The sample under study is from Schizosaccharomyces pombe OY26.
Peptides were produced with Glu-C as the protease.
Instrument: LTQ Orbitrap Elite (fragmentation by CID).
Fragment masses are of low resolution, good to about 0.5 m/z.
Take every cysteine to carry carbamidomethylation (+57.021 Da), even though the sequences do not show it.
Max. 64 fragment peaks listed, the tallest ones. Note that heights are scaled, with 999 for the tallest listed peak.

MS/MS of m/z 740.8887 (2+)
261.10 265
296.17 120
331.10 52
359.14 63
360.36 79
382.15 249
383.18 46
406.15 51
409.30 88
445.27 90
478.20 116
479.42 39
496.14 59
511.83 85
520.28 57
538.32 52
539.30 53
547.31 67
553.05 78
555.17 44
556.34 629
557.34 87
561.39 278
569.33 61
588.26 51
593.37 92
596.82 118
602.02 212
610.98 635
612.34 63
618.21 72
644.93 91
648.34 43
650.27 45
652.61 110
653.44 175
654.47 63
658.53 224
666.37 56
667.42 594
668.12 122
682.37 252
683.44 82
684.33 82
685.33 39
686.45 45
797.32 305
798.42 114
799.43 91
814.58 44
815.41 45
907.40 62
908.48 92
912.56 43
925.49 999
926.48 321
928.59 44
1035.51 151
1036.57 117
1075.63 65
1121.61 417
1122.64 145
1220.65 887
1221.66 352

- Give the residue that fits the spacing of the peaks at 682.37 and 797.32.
  gap=114.95; residue=aspartate (D); residue mass=115.03

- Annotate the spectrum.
  261.10	y2 +LE
360.36	y3 +V
556.34	y5 +PV
684.33	y6 +Q
799.43	y7 +D
912.56	y8 +L
1075.63	y9 +Y
406.15	b4
569.33	b5 +Y
682.37	b6 +L
797.32	b7 +D
925.49	b8 +Q
511.83	b9(2+) +P
1121.61	b10 +V
561.39	b10(2+)
1220.65	b11 +V
610.98	b11(2+)
538.32	y5-H2O
539.30	y5-NH3
666.37	y6-H2O
593.37	y10-H2O(2+)
907.40	b8-H2O
908.48	b8-NH3
667.42	b12(2+) or y6-NH3
557.34	y5 iso1
683.44	b6 iso1
685.33	y6 iso1
798.42	b7 iso1
926.48	b8 iso1
1122.64	b10 iso1
1221.66	b11 iso1

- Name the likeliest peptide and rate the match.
  GGYKYLDQPVVLE
Chance of being right: 0.99
Alternative assignments: none

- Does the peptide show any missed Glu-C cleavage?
  No missed cleavages.

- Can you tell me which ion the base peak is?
  The peak at m/z 925.49 is b8: the first 8 residues (GGYKYLDQ), charge 1+.